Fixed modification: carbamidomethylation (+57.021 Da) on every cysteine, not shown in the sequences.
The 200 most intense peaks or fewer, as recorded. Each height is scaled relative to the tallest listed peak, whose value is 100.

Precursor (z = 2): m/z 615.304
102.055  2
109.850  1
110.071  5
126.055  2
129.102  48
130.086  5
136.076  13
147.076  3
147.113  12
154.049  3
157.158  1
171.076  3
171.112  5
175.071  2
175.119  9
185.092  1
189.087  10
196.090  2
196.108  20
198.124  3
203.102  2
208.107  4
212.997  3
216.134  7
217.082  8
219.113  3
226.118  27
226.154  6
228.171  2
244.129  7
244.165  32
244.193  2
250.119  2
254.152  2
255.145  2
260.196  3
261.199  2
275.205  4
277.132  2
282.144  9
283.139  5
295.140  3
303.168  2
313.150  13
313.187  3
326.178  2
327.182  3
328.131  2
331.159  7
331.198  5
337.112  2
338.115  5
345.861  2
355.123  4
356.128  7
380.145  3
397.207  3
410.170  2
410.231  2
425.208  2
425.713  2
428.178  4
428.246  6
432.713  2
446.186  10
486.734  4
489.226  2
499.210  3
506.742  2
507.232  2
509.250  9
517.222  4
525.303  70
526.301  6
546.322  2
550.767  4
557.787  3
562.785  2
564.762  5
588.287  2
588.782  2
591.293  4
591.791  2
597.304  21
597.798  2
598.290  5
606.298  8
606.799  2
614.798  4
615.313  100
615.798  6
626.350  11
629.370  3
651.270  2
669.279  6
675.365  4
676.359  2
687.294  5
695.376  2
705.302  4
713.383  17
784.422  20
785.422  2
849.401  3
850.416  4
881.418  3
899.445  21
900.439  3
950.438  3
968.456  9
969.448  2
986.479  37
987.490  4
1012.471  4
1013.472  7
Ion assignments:
129.102,y1-H2O
130.086,y1-NH3
147.113,y1
171.076,internal ST-H2O
185.092,internal PS
189.087,internal ST
216.134,a2
226.118,b2-H2O
226.154,y2-H2O
244.129,b2
244.165,y2
282.144,internal PPS
303.168,a3
313.150,b3-H2O
313.187,y3-H2O
331.159,b3
331.198,y3
428.178,b4-H2O
428.246,y4
446.186,b4
489.226,a5
499.210,b5-H2O
517.222,b5
525.303,y5
526.301,y5+i
557.787,y11²⁺
606.298,parent-H2O²⁺
606.799,parent-H2O²⁺+i
626.350,y6
687.294,b7-H2O
695.376,y7-H2O
705.302,b7
713.383,y7
784.422,y8
785.422,y8+i
899.445,y9
968.456,y10-H2O
986.479,y10
987.490,y10+i
Leading candidate: [Formyl]-SKSDASTPPSPK [0.90]
Modified residues: formylation on the N-terminus
Elemental formula: C51H84N14O21
Matched intensity: 54%
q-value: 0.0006
Organism: Mus musculus

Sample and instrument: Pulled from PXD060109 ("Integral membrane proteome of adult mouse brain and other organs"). Sample origin: Mus musculus. Conditions of this sample: genotype: wild type; material: kidney; extract: integral membrane fraction (carbonate-extracted); time: adult. The proteins underwent trypsin digestion.